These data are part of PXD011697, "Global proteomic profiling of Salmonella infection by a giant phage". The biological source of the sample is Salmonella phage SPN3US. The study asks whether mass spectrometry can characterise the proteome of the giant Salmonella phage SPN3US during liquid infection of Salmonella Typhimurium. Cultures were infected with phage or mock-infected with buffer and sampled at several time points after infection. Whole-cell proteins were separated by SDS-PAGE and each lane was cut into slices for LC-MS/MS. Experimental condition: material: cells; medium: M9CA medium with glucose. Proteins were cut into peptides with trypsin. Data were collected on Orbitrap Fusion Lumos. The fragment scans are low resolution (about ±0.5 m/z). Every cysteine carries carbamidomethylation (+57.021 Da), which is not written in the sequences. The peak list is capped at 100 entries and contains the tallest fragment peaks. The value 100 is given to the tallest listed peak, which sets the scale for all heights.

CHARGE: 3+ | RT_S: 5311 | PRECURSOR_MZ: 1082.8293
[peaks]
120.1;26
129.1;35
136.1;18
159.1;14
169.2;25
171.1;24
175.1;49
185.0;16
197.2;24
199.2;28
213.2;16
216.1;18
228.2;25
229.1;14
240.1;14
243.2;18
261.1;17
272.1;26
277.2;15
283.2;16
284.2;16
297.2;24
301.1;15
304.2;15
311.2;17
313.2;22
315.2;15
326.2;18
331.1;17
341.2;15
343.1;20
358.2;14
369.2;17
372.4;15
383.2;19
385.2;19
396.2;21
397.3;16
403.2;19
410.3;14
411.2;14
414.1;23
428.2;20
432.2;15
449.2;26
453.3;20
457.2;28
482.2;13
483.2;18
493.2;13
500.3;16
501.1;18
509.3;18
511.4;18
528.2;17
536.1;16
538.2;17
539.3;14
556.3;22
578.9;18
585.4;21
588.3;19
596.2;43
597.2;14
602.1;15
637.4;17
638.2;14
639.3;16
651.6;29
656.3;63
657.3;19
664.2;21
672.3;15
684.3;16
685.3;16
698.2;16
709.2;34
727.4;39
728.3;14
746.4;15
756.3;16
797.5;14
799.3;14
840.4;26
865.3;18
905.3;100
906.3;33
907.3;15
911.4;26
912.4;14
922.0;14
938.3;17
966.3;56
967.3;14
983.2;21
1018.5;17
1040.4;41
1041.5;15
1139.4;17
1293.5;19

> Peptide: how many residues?
Its length is 29 residues.

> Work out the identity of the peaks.
905.3: y7, 966.3: b9, 175.1: y1, 596.2: y4, 129.1: a1, 709.2: y5, 906.3: y7 iso1, 272.1: y2-17, 120.1: imm. F, 449.2: y3, 228.2: b2, 414.1: b4, 664.2: b6, 343.1: b3, 1293.5: y10, 501.1: b5, 865.3: b8, 136.1: imm. Y, 1018.5: y8, 967.3: b9 iso1, 597.2: y4 iso1

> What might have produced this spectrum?
RADASYSNTPGTVCAVMTADCLPVLFCNR
How sure: 99%